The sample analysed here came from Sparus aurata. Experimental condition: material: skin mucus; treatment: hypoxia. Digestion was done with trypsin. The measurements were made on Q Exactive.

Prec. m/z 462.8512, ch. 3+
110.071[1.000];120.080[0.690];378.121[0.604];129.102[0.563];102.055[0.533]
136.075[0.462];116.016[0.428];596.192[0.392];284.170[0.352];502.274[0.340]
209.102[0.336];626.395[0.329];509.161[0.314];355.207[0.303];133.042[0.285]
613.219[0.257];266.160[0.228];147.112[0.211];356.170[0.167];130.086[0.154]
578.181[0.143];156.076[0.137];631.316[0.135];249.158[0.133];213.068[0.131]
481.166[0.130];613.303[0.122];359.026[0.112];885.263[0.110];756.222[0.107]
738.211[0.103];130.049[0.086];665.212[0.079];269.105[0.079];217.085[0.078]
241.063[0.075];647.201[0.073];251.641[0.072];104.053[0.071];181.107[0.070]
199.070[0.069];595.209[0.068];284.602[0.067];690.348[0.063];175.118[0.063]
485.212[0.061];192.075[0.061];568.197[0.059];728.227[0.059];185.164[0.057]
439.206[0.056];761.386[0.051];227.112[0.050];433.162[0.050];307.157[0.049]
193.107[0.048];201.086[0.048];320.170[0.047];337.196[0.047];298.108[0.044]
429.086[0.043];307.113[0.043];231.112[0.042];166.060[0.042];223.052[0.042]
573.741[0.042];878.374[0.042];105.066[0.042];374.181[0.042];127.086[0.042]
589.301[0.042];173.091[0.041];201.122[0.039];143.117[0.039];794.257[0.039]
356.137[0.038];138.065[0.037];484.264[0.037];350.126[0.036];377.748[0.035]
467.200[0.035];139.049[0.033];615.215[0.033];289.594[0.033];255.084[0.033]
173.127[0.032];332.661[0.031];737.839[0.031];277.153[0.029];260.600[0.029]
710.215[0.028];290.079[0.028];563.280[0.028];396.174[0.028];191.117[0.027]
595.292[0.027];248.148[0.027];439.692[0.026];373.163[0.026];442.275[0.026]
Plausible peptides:
1. C[Pyro-carbamidomethyl]PHMSC[Carbamidomethyl]EFAHK | 0.75
Observed mass: 1385.532 Da
Peak annotations: 102.055 immonium E, 104.053 immonium M, 110.071 immonium H, 116.016 a1, 120.080 immonium F, 129.102 y1-H2O, 130.086 y1-NH3, 133.042 immonium C(cam), 147.112 y1, 181.107 AH-CO internal, 209.102 AH internal, 213.068 a2, 223.052 b2-H2O, 241.063 b2, 251.641 y4²⁺, 255.084 b4²⁺, 266.160 y2-H2O, 269.105 HM internal, 284.170 y2, 289.594 b5-H2O²⁺, 290.079 C[Carbamidomethyl]E internal, 307.157 y5-H2O²⁺, 337.196 y3-H2O, 350.126 a3, 355.207 y3, 356.137 HMS internal, 356.170 FAH internal, 378.121 b3, 396.174 y6²⁺, 439.692 y7²⁺, 481.166 a4, 484.264 y4-H2O, 485.212 EFAH internal, 502.274 y4, 509.161 b4, 568.197 a5, 573.741 y9²⁺, 578.181 b5-H2O, 596.192 b5, 613.219 PHMSC[Carbamidomethyl] internal, 613.303 y5-H2O, 631.316 y5, 728.227 a6, 738.211 b6-H2O, 756.222 b6, 878.374 y7, 885.263 b7